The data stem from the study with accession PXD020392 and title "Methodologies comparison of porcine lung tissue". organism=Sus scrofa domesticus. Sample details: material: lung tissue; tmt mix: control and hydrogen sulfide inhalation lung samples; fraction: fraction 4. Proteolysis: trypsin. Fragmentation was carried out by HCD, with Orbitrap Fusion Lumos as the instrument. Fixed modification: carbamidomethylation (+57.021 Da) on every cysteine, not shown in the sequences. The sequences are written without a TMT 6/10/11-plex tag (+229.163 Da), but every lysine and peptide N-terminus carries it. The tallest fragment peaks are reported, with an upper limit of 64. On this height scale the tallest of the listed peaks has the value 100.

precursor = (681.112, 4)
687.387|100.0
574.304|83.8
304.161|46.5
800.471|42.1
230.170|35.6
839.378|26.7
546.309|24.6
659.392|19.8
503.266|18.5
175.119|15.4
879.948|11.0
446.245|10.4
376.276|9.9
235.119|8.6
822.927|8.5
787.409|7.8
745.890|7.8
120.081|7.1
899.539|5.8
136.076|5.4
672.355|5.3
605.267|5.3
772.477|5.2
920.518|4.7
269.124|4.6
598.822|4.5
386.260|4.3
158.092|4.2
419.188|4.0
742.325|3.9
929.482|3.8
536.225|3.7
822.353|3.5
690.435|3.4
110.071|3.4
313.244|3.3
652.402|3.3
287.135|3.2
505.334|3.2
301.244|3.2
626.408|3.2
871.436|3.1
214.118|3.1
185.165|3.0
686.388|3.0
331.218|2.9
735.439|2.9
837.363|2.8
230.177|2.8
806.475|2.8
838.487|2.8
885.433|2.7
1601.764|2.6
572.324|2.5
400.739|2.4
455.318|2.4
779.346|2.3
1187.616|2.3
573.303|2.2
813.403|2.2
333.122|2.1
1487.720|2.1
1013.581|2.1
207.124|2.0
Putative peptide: TDGALLVNAM(ox)FFKPHWDER (99%)
Modifications: oxidation on M10 | Monoisotopic mass: 2720.4150 Da | Share of listed intensity explained: 82% | Precursor neutral mass: 2720.419 Da
Labelled peaks: b5 (687.387); b4 (574.304); y2 (304.161); b6 (800.471); tag ion (230.170); y6 (839.378); a4 (546.309); a5 (659.392); b3 (503.266); y1 (175.119); b2 (446.245); int. PH (235.119); y9(2+) (745.890); imm F (120.081); b7 (899.539); y8(2+) (672.355); y4 (605.267); a6 (772.477); y7(2+) (598.822); y1-17 (158.092); y3 (419.188); y5 (742.325); int. PHWD (536.225); y6-17 (822.353); imm H (110.071); int. FFK (652.402); y2-17 (287.135); int. FK (505.334); int. VN (214.118); b1 (331.218); int. KP (455.318); int. NAM(ox) (333.122); b8 (1013.581); int. PH-28 (207.124)